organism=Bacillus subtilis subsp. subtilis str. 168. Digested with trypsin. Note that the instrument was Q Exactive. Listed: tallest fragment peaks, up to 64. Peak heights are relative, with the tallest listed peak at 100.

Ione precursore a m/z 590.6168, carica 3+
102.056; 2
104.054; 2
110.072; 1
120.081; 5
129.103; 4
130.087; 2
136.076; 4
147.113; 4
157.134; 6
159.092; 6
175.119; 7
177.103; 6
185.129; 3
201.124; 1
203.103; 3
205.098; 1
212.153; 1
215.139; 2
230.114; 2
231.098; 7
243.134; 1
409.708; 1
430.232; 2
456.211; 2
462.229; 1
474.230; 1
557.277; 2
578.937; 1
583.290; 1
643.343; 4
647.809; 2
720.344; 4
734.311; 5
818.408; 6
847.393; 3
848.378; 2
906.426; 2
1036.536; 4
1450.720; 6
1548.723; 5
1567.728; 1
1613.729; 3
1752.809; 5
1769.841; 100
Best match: GFDREEIWYNRER (confident)
PTMs: none
Chemical formula: C78H112N24O24
Monoisotopic mass: 1768.8281 Da
Precursor error: +0.2 ppm
Explained intensity: 71%
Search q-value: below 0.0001
Taxon: Bacillus subtilis
Precursor neutral mass: 1768.829 Da
Fragment matches:
1769.84 → precursor
175.12 → y1
159.09 → W immonium
1450.72 → y10
177.10 → a2
1548.72 → y11-NH3
120.08 → F immonium
734.31 → b6
136.08 → Y immonium
720.34 → y5-NH3
1036.54 → y7
847.39 → b7
647.81 → y9++
557.28 → y4-NH3
906.43 → y6-NH3
102.06 → E immonium
205.10 → b2
583.29 → y8++
462.23 → y6++